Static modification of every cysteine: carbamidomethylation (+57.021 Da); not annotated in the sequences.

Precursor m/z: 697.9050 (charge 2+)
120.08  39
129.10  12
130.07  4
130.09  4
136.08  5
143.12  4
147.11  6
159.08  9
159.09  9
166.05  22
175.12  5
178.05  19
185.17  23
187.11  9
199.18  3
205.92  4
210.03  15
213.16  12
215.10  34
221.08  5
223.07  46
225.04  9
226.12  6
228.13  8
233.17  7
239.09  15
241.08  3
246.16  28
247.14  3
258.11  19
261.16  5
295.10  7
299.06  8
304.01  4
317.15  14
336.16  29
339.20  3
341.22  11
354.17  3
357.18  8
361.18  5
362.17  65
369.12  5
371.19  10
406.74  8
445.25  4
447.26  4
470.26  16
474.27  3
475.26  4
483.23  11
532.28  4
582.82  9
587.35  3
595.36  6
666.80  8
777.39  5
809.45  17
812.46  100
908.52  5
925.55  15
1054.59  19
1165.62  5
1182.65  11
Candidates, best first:
- IVQELPQLLDAR [very high]
Chemical formula: C62H107N17O19 | Monoisotopic mass: 1393.7929 Da | Error: +1.8 ppm | Explained intensity: 36% | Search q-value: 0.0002 | From protein: Neutral cholesterol ester hydrolase 1 (NCEH1, Q6PIU2) | Species: Homo sapiens | Stretches of unproven order: I1-V2, P6-Q7
Fragment assignments:
- 812.46: y7
- 246.16: y2
- 185.17: a2
- 1054.59: y9
- 470.26: b4
- 925.55: y8
- 213.16: b2
- 1182.65: y10
- 341.22: b3
- 371.19: QEL internal
- 582.82: y10-H2O^2
- 406.74: y7^2
- 357.18: VQE internal
- 175.12: y1
- 1165.62: y10-NH3
- 908.52: y8-NH3
- 361.18: y3
- 587.35: y5
- 474.27: y4
- 339.20: LPQ internal

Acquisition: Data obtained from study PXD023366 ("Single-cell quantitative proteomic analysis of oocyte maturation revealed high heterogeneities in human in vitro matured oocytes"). Source species: Homo sapiens. The sample: material: oocyte (single cell); time: germinal vesicle stage; treatment: none (immature). Digestion protease: trypsin. For these measurements the instrument was Q Exactive HF and fragmentation was done by HCD.